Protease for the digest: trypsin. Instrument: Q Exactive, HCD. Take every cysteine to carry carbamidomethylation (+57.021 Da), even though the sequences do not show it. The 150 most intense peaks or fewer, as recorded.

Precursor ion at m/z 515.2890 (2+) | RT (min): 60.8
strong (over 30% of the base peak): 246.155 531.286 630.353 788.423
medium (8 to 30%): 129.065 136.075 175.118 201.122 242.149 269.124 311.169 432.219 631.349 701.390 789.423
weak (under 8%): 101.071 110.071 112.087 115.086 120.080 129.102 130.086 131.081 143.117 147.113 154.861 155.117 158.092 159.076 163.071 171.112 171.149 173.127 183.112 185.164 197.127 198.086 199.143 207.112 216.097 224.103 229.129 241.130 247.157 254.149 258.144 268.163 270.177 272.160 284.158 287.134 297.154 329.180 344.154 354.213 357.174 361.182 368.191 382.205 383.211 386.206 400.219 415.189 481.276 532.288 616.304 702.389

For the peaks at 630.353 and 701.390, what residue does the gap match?
Difference 71.037, in line with alanine (A) (residue mass 71.037).

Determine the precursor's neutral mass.
1028.563 Da [(m/z − 1.00728) × 2].

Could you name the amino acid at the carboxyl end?
Arginine [R].

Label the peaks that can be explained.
{"175.118": "y1", "246.155": "y2", "361.182": "y3", "432.219": "y4", "531.286": "y5", "630.353": "y6", "701.390": "y7", "788.423": "y8", "129.065": "b2", "242.149": "b3", "329.180": "b4", "400.219": "b5", "158.092": "y1-NH3", "229.129": "y2-NH3", "344.154": "y3-NH3", "415.189": "y4-NH3", "386.206": "y8-NH3^2", "311.169": "b4-H2O", "382.205": "b5-H2O", "481.276": "b6-H2O", "101.071": "a2", "131.081": "int SA-CO", "143.117": "int AV-CO", "159.076": "int SA", "171.112": "int AV", "171.149": "int VV-CO", "173.127": "int LS-CO", "183.112": "int LS-H2O", "199.143": "int VV", "201.122": "int LS", "254.149": "int ALS-H2O", "258.144": "int SAV", "272.160": "int ALS", "357.174": "int VADA", "112.087": "immonium R-NH3", "247.157": "y2 13C", "532.288": "y5 13C", "702.389": "y7 13C", "789.423": "y8 13C"}

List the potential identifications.
1. GALSAVVADAR: very high

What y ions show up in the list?
y1, y2, y3, y4, y5, y6, y7 and y8.

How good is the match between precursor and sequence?
The theoretical m/z is 515.2880, which gives an error of +1.9 ppm.

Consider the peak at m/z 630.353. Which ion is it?
At m/z 630.353 the ion is y6, which denotes the last 6 residues (VVADAR), charge 1+.

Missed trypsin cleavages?
None.